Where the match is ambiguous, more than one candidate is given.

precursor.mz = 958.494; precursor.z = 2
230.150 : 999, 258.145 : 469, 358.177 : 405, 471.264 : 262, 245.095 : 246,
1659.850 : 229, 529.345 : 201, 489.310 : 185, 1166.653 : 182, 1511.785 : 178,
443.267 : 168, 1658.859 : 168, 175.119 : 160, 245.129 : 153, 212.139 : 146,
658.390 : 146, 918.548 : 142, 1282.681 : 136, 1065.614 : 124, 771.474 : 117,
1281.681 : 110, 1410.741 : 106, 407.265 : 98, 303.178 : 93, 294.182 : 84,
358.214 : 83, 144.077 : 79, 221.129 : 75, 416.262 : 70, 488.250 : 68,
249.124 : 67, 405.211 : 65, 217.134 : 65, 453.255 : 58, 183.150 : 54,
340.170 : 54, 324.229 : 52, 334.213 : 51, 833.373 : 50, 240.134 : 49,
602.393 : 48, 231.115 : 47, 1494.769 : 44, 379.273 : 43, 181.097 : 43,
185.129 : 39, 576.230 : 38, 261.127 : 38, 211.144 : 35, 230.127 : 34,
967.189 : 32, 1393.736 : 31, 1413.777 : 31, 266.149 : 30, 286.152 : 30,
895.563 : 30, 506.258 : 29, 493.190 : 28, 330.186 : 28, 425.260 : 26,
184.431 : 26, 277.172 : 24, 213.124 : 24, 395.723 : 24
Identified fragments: a2+ 230.150, b2+ 258.145, y13+ 13C 1659.850, y4+ 529.345, y9+ 1166.653, y12+ 1511.785, y13+ 1658.859, y1+ 175.119, y5+ 658.390, y7+ 918.548, y10+ 13C 1282.681, y8+ 1065.614, y6+ 771.474, y10+ 1281.681, y11+ 1410.741, y2+ 303.178, int FT-CO 221.129, y3+ 416.262, b4-H2O+ 488.250, int FT 249.124, b3+ 405.211, b7-H2O+ 833.373, b2-H2O+ 240.134, int FT-H2O 231.115, y12-NH3+ 1494.769, y2-NH3+ 286.152, b4+ 506.258, int FTED 493.190
Candidate: [Carbamidomethyl]-SLFTEDTFFLELIQR, moderate, 70%; or another sequence or form, very low, 30%
Precursor neutral mass: 1914.973 Da

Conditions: The material is from Homo sapiens. Conditions of this sample: run type: fraction series; strain: 143B osteosarcoma-derived cybrid; genotype: lacking mitochondrial MT-CO2 (Cox2); extract: blue-native gel slice, in-gel tryptic digest; fraction: 32. enzyme=trypsin. Fragmentation by HCD; spectra measured on Q Exactive.